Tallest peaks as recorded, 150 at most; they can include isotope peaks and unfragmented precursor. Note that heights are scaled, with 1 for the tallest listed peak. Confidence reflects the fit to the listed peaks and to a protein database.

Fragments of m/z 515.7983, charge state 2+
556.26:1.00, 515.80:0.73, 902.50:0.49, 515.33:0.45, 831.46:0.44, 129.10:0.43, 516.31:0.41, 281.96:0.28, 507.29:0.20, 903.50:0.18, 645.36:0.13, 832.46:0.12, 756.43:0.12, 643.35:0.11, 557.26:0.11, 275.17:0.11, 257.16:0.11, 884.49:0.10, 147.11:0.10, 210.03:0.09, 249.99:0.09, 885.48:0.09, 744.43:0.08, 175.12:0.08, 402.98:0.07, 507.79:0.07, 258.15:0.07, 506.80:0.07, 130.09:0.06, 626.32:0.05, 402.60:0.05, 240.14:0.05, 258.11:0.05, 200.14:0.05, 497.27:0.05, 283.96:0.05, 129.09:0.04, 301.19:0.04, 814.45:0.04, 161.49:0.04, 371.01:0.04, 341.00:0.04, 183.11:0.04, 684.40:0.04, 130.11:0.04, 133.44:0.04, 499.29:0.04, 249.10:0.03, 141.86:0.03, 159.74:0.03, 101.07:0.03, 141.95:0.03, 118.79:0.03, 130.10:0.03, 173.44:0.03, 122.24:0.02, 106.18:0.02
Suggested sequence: KASVEQLQK - very strong, 99%
Formula: C44H79N13O15; Explained intensity: 53%; Cleavages seen: 8 of 8; Species: Homo sapiens; Measured neutral mass: 1029.582 Da; Order not fixed by the main ion series: none
Identified fragments: 147.11 -> y1, 275.17 -> y2, 645.36 -> y5, 744.43 -> y6, 831.46 -> y7, 902.50 -> y8, 200.14 -> b2, 258.15 -> b5(2+), 643.35 -> b6, 756.43 -> b7, 884.49 -> b8, 129.10 -> y1-H2O, 130.09 -> y1-NH3, 257.16 -> y2-H2O, 499.29 -> y4-NH3, 183.11 -> b2-NH3, 497.27 -> b5-H2O, 626.32 -> b6-NH3, 506.80 -> precursor-H2O(2+), 507.29 -> precursor-NH3(2+), 515.80 -> precursor(2+), 258.11 -> int(EQ), 101.07 -> imm(Q), 130.11 -> y1-H2O iso1, 832.46 -> y7 iso1, 903.50 -> y8 iso1

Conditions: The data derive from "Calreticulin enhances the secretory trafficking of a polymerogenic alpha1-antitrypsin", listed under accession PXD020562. Taxonomy: Homo sapiens. Sample details: strain: Huh7.5; material: hepatoma cells; treatment: transfected with eYFP-ATZ; extract: GFP-Trap pull-down of eYFP-ATZ. The digestion used trypsin. Fragmentation was done with HCD.